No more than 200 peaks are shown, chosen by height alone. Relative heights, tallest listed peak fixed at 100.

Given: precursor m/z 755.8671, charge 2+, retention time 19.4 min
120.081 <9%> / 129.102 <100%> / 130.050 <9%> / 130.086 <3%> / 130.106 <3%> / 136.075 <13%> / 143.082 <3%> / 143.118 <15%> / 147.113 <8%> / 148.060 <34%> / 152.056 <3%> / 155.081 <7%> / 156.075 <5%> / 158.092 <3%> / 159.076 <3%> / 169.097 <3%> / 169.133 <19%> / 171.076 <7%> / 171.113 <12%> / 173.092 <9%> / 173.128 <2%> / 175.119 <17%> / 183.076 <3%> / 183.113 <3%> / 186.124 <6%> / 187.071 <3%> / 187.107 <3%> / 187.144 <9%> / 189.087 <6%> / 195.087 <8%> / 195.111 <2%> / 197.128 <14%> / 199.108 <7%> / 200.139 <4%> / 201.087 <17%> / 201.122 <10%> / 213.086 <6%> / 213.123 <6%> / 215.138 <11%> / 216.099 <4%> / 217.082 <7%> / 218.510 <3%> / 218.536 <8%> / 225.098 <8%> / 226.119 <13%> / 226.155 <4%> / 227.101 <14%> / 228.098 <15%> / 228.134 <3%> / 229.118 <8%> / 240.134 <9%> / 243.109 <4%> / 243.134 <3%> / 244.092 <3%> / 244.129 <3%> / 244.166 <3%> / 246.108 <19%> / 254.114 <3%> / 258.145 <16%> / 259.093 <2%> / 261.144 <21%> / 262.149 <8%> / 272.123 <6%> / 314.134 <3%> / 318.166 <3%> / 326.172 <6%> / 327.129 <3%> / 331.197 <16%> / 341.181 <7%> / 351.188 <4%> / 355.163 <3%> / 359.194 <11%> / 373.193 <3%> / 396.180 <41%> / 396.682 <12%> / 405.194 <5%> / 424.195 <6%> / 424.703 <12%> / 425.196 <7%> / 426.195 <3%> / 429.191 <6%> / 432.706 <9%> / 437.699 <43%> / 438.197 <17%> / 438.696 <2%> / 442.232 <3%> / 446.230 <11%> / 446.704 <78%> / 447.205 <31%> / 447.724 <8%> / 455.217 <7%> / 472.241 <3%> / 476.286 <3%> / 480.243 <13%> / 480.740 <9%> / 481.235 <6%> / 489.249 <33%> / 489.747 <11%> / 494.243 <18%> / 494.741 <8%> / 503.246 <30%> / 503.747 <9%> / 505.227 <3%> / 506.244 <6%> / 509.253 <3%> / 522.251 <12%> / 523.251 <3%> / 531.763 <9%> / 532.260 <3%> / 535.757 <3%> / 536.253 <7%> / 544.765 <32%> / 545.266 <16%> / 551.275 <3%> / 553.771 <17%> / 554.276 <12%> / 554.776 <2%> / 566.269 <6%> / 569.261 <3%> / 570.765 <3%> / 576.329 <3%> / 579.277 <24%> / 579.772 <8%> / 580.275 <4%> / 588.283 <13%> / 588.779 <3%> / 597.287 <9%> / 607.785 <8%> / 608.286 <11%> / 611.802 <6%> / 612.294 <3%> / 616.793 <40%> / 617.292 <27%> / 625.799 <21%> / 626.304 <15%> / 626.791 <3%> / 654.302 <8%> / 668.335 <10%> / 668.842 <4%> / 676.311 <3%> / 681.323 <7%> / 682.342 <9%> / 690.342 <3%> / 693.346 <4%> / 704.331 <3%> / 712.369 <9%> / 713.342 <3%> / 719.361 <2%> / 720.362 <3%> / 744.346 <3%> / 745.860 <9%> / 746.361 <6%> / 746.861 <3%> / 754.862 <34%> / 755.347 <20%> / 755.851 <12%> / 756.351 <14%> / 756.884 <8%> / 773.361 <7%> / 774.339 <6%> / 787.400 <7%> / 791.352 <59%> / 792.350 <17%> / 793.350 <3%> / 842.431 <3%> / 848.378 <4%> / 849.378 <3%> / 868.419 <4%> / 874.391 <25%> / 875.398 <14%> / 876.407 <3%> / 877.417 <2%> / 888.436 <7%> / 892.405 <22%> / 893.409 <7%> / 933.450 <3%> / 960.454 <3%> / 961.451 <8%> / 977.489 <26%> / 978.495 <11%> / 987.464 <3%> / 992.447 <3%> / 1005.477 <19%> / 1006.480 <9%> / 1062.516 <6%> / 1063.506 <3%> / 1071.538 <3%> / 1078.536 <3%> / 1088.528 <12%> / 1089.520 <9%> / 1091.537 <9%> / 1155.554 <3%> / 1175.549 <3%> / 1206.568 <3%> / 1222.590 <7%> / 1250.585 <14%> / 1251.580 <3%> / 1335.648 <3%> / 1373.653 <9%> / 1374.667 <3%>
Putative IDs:
- HGRGNGPDTITSGLE | 0.99
Formula: C61H99N21O24
Monoisotopic mass: 1509.7172 Da
Mass error: +1.6 ppm
Explained intensity: 55%
Bonds covered: 12 of 14
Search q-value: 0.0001
Cleavage: one end was not made by the enzyme
Assignments:
446.704  b9++
791.352  b8
437.699  b9-H2O++
396.180  b8++
616.793  b13-H2O++
148.060  y1
544.765  b11-H2O++
447.205  b9++ M+1
503.246  b10++
617.292  b13-H2O++ M+1
977.489  a10
874.391  b9-H2O
579.277  b6
892.405  b9
261.144  y2
625.799  b13++
1005.477  b10
246.108  internal TSG
494.243  b10-H2O++
553.771  b11++
792.350  b8 M+1
438.197  b9-H2O++ M+1
258.145  internal SGL
545.266  b11-H2O++ M+1
228.098  internal TSG-H2O
143.118  internal GL-CO
626.304  b13++ M+1
875.398  b9-H2O M+1
197.128  internal TI-H2O
1250.585  b13
588.283  b12-H2O++
522.251  b5
171.113  internal GL
554.276  b11++ M+1
1088.528  b11-H2O
396.682  b8++ M+1
359.194  internal ITSG
978.495  a10 M+1
215.138  internal TI
597.287  b12++
1373.653  y14
187.144  internal TI-CO
1006.480  b10 M+1
130.050  y1-H2O
240.134  internal SGL-H2O
503.747  b10++ M+1
682.342  b14++
494.741  b10-H2O++ M+1
195.087  b2
262.149  y2 M+1
171.076  internal TS-H2O
893.409  b9 M+1
1222.590  a13
155.081  internal GP
217.082  internal DT
506.244  y5
213.086  internal PD
189.087  internal TS
405.194  y4
351.188  b3
318.166  y3
523.251  b5 M+1
1251.580  b13 M+1
505.227  b5-NH3
243.134  y2-H2O
1374.667  y14 M+1
987.464  b10-H2O
876.407  b9-H2O M+2
551.275  a6
314.134  internal PDT
793.350  b8 M+2
1175.549  b12-H2O
877.417  b9-H2O M+3
438.696  b9-H2O++ M+2
554.776  b11++ M+2

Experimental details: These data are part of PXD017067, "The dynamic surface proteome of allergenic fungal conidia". Experimental condition: organism: Alternaria alternata; material: resting conidia. Cleavage enzyme: trypsin. The peptides were measured on Q Exactive.